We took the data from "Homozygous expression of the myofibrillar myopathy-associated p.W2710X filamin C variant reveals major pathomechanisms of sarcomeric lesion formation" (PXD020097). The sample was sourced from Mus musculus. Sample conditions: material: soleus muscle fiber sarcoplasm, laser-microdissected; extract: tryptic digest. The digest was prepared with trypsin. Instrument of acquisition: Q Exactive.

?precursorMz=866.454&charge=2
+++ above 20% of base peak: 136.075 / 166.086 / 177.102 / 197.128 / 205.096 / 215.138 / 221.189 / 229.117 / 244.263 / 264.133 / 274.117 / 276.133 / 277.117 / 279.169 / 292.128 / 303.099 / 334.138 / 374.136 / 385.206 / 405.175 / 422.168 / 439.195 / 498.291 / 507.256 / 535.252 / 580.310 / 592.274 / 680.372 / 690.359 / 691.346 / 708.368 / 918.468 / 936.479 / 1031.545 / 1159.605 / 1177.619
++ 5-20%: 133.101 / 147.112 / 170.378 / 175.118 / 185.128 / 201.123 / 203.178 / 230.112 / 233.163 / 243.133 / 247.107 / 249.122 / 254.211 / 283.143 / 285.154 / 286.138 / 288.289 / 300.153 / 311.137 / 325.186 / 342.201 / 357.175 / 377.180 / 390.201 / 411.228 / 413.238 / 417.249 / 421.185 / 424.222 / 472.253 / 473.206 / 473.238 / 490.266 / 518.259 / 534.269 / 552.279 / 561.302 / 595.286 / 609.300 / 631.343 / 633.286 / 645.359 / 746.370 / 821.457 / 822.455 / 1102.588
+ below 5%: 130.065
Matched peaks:
166.086,y1
279.169,y2
292.128,b2
439.195,b3
552.279,b4
609.300,b5
708.368,b6
821.457,b7
936.479,b8
1177.619,b11
390.201,y3-H2O
274.117,b2-H2O
421.185,b3-H2O
422.168,b3-NH3
534.269,b4-H2O
535.252,b4-NH3
592.274,b5-NH3
690.359,b6-H2O
691.346,b6-NH3
918.468,b8-H2O
1031.545,b9-H2O
1102.588,b10-H2O
1159.605,b11-H2O
264.133,a2
680.372,a6
177.102,GF-CO internal
185.128,IA internal
201.123,LD-CO internal
205.096,GF internal
215.138,EI-CO internal
229.117,LD internal
243.133,EI internal
249.122,FE-CO internal
276.133,AGF internal
277.117,FE internal
283.143,YF-CO internal
300.153,DIA internal
311.137,YF internal
334.138,GFE internal
342.201,LDI internal
357.175,DIAG internal
385.206,GVLD internal
405.175,AGFE internal
413.238,LDIA internal
417.249,FIGV internal
424.222,YFI internal
136.075,imm(Y)
Putative IDs: {"QYFIGVLDIAGFEIF": "99%"}
Modified residues: none | Elemental formula: C86H122N16O22 | Monoisotopic mass: 1730.8920 Da | Share of listed intensity explained: 75% | Bond coverage: 10 of 14 | Measured neutral mass: 1730.893 Da | Order taken from the database: Q1-Y2, I9-G11, F12-E13